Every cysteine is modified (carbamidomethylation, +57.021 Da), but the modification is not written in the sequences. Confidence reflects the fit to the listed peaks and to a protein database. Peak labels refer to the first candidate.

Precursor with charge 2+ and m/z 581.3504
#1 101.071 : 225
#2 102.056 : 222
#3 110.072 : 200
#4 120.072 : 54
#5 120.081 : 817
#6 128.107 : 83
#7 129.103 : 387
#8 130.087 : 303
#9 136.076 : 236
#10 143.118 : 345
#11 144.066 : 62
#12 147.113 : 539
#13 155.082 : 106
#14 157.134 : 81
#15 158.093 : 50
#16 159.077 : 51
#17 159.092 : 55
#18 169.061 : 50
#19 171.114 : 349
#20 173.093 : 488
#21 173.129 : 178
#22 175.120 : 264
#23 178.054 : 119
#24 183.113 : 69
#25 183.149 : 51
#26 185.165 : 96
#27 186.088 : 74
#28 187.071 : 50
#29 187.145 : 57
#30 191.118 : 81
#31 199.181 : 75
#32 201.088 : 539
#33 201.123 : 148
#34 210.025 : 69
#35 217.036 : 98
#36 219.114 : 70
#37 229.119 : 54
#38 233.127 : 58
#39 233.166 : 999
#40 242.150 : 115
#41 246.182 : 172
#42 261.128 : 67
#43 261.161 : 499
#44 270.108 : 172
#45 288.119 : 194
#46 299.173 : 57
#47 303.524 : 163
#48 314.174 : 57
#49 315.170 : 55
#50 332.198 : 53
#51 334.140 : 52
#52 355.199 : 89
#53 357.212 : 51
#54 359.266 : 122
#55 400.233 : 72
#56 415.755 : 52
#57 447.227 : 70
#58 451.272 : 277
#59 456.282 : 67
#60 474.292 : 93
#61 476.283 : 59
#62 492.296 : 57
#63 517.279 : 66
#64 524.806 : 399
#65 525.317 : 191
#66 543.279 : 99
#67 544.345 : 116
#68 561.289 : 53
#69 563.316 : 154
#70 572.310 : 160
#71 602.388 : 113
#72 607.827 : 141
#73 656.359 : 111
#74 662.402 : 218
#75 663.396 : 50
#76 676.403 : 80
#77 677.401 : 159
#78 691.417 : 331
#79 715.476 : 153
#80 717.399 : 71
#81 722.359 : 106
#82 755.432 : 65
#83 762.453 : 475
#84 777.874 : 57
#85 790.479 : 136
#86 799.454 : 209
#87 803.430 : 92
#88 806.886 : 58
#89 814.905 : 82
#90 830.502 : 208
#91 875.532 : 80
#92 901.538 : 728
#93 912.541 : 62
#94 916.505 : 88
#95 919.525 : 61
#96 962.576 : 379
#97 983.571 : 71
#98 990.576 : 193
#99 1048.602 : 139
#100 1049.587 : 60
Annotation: F immonium at 120.08 | y1-H2O at 129.10 | y1-NH3 at 130.09 | y1 at 147.11 | a2 at 233.17 | y2 at 246.18 | b2 at 261.16 | b3 at 332.20 | FAD internal at 334.14 | DLK internal at 357.21 | y3 at 359.27 | y7^2 at 415.76 | b4 at 447.23 | y8^2 at 451.27 | y4-H2O at 456.28 | y4 at 474.29 | y9^2 at 524.81 | y5 at 602.39 | y6 at 715.48 | b7 at 803.43 | y7 at 830.50 | y8 at 901.54 | b8 at 916.51 | y9 at 1048.60
Best hit: LFADLKDIVK
Reliability: secure
Modified residues: none; Chemical formula: C55H92N12O15; Theoretical neutral mass: 1160.6805 Da; Mass error: +4.9 ppm; Intensity explained: 39%; Cleavages seen: 9 of 9; From protein: PrkA family serine protein kinase (KB449_06955, A0ABT6TCZ9); Position in protein: 575-584; Neutral mass: 1160.686 Da

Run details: Biological source: Cohnella sp. Protease for the digest: trypsin. MS instrument: Q Exactive HF | fragmentation: HCD.